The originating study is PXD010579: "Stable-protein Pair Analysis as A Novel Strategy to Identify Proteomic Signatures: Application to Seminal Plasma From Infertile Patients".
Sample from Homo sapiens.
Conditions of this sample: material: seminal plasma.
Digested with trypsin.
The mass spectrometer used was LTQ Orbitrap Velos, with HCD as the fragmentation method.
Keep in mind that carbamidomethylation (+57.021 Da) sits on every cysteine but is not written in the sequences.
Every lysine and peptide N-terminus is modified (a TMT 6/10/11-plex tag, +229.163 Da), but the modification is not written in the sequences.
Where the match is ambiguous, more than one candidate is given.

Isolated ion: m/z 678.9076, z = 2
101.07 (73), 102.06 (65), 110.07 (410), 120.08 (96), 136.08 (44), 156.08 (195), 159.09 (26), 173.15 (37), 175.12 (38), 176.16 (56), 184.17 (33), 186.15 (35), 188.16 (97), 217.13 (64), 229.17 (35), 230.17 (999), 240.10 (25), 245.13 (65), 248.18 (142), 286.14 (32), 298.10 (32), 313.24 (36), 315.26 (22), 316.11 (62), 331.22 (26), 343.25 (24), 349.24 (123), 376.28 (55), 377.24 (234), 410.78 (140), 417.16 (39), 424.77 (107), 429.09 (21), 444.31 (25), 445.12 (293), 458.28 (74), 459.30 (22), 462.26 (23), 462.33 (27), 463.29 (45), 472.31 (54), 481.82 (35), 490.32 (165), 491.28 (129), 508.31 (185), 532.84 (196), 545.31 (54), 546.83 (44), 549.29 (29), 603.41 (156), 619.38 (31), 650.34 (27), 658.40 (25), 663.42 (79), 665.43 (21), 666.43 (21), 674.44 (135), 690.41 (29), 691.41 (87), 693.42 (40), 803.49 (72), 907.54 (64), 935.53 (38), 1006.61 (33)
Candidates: unidentified